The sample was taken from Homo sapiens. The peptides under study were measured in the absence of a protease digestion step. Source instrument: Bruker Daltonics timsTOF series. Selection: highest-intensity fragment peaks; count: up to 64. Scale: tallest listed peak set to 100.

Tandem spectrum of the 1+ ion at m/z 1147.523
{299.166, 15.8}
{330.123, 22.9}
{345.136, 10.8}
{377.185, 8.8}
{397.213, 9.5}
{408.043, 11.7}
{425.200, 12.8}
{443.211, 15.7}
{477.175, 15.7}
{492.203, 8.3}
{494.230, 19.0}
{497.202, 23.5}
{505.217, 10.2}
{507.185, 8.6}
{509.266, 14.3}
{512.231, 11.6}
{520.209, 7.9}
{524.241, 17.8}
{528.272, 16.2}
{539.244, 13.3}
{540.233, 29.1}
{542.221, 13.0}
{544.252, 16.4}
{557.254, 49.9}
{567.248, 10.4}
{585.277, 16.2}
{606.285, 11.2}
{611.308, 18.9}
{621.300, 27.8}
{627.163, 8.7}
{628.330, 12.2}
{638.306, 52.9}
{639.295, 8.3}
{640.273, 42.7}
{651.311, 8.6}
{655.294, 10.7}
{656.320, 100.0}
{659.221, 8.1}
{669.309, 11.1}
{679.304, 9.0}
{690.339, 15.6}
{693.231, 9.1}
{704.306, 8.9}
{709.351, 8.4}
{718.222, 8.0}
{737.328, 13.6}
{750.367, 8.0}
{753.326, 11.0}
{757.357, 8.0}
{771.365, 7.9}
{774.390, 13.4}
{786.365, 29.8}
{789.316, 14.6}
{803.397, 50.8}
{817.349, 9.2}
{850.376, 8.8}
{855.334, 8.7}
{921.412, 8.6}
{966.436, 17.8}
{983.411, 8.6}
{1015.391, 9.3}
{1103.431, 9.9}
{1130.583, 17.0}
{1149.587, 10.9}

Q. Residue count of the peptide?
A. It contains 9 residues.

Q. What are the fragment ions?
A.
y2	345.136
y3	492.203
b3	330.123
b4	443.211
b5	557.254
b6	656.320
b7	803.397
b8	966.436
b4-H2O	425.200
b5-H2O	539.244
b5-NH3	540.233
b6-H2O	638.306
b6-NH3	639.295
b7-NH3	786.365
a6	628.330
ALN internal	299.166
NVFY internal	524.241

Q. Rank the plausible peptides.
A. EEALNVFYY (prob. 0.99)

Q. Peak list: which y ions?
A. y2 and y3.

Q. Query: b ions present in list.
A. b3, b4, b5, b6, b7 and b8.

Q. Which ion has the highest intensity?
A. Ion b6 is the peak at m/z 656.320: the first 6 residues (EEALNV), charge 1+.